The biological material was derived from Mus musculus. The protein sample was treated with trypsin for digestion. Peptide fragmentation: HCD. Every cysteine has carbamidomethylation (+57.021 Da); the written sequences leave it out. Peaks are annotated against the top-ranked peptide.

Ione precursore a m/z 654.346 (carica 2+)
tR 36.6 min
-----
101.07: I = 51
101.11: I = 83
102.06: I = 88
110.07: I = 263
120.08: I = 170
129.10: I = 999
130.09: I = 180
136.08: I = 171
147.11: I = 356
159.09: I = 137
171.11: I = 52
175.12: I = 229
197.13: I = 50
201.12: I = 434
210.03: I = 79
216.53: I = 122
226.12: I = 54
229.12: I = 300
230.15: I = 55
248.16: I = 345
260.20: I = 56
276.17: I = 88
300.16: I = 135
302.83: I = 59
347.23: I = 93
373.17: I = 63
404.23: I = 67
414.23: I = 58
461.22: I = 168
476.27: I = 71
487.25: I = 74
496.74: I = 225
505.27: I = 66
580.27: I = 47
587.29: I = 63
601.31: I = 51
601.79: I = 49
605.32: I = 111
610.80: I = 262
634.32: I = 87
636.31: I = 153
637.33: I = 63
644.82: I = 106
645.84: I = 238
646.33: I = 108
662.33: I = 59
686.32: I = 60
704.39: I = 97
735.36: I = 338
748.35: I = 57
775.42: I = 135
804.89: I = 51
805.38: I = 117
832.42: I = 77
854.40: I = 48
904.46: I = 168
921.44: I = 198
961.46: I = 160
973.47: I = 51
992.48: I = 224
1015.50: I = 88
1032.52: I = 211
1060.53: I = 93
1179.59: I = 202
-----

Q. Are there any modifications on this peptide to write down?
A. Modifications to report: none.

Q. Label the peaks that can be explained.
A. 129.10 y1-H2O, 147.11 y1, 248.16 y2, 645.84 precursor-NH3 2+, 1032.52 y9, 1179.59 y10, 130.09 y1-NH3, 120.08 imm(F), 904.46 y8, 961.46 b8, 300.16 int(EAV), 775.42 y7, 605.32 y5, 704.39 y6, 1060.53 b9, 347.23 y3, 102.06 imm(E), 1015.50 y9-NH3, 276.17 b2, 101.11 a1, 832.42 b7, 476.27 y4, 404.23 b3, 587.29 b5-NH3, 230.15 y2-H2O, 101.07 imm(Q)

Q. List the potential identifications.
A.
1) KFQEAVEEVTK (99%)

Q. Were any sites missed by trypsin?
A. The missed-cleavage count is 1, with no cut after K1.

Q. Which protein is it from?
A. Endoplasmic reticulum mannosyl-oligosaccharide 1,2-alpha-mannosidase (Man1b1, A2AJ15), residues 375 to 385.

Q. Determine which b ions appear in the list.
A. b2, b3, b7, b8 and b9.